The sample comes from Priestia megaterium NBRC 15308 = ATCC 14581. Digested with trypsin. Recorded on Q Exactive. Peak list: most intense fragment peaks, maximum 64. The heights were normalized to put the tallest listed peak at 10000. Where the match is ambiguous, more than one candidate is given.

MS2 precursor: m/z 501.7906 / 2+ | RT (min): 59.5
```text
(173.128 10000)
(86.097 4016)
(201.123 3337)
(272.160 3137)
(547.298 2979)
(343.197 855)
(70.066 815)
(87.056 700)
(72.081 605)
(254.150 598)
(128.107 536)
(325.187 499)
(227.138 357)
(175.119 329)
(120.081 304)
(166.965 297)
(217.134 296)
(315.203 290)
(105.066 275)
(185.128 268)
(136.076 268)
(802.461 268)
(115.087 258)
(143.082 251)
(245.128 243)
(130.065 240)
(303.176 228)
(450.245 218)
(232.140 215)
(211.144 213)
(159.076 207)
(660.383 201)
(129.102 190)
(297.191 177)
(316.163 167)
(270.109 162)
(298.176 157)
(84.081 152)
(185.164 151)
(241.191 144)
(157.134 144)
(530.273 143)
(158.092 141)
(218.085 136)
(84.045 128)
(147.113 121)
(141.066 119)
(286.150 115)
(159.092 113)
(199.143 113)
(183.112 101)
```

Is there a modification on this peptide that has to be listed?
No, there is none to report.

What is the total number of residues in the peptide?
Its length is 10 residues.

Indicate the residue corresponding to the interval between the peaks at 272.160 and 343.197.
The step is 71.037; alanine (A) has residue mass 71.037 and matches it.

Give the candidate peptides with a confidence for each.
SIAAIPFAGR
Confidence: high

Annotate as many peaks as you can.
a2 173.128; imm L/I 86.097; b2 201.123; b3 272.160; y5 547.298; b4 343.197; imm P 70.066; b3-H2O 254.150; b4-H2O 325.187; y1 175.119; imm F 120.081; internal PF-CO 217.134; a4 315.203; internal IA 185.128; y8 802.461; internal AA-CO 115.087; internal AA 143.082; internal PF 245.128; y3 303.176; y4 450.245; y2 232.140; internal IP 211.144; y6 660.383; internal PFA 316.163; internal IA-CO 157.134; y5-NH3 530.273; y1-NH3 158.092; y3-NH3 286.150; b2-H2O 183.112

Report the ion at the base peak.
The signal at m/z 173.128 is annotated a2: the first 2 residues (SI), charge 1+, minus CO.

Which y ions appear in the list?
y1, y2, y3, y4, y5, y6 and y8.